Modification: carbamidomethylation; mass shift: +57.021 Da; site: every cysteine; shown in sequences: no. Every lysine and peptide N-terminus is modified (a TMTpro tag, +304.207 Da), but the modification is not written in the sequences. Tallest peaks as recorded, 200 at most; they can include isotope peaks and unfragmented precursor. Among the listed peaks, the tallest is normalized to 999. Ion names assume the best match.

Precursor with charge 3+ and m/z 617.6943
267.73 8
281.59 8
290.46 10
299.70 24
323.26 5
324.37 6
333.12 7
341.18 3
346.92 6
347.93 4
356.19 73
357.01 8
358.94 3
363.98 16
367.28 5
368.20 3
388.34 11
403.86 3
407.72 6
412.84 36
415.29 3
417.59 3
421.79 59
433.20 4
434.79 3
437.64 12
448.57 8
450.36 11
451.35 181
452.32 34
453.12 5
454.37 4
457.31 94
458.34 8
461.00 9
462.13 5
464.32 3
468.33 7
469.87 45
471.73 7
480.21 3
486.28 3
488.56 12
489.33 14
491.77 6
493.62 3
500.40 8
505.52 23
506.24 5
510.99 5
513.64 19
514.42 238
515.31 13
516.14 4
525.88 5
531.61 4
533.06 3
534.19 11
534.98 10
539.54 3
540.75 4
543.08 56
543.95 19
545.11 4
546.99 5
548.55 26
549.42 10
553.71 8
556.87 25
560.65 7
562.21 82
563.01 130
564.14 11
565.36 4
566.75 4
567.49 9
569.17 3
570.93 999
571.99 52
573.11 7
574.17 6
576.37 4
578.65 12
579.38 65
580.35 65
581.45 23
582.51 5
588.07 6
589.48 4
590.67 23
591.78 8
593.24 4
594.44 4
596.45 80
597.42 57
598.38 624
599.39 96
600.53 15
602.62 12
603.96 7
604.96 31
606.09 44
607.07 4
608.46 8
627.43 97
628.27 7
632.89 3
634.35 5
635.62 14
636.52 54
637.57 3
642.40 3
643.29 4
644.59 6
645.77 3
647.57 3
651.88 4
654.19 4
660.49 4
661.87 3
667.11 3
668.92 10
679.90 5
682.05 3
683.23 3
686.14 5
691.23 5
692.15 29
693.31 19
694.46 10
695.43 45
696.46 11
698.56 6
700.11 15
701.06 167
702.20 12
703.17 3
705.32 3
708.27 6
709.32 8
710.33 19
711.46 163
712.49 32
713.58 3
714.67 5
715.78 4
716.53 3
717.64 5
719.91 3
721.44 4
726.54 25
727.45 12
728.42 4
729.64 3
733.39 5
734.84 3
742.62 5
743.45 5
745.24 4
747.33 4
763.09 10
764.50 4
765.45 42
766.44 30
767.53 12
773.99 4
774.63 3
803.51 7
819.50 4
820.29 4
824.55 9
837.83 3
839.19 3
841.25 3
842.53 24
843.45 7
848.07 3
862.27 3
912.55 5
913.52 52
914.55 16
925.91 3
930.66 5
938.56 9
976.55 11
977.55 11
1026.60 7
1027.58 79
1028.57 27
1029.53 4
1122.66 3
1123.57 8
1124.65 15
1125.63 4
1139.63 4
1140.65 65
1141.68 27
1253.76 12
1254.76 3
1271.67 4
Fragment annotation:
451.35,y1 +K
598.38,y2 +M[+15.9949]
299.70,y2++
711.46,y3 +I
356.19,y3++
412.84,y4++ +L
469.87,y5++ +N
695.43,b3 +YLN
842.53,b4 +F
913.52,b5 +A
457.31,b5++
1027.58,b6 +N
514.42,b6++
1140.65,b7 +L
570.93,b7++
627.43,b8++ +I
701.06,b9++ +M[+15.9949]
580.35,y2-H2O
562.21,b7-H2O++ or b7-NH3++
452.32,y1 isotope
599.39,y2 isotope
696.46,b3 isotope
712.49,y3 isotope
843.45,b4 isotope
914.55,b5 isotope
1028.57,b6 isotope
1141.68,b7 isotope
Suggested sequence: YLNFANLIM[+15.9949]K (confident)
PTMs: oxidation on M9; Share of listed intensity explained: 65%; Backbone bonds with an ion: 7 of 9; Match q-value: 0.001; Protein: Rod cGMP-specific 3',5'-cyclic phosphodiesterase subunit alpha (PDE6A, P16499); Residues: 214-223

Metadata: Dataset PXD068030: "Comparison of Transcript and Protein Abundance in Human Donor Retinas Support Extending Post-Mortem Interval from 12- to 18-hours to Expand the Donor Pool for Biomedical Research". Source species: Homo sapiens. Sample details: material: retina (macular punch inferior to fovea); mixed in multiplex: post-mortem interval 12 h and 18 h, 7 donors; fraction: high pH fraction 40% acetonitrile. Proteolysis: trypsin. Run on Orbitrap Eclipse, fragmented with CID. Fragments were measured at unit resolution, so match them within 0.5 m/z.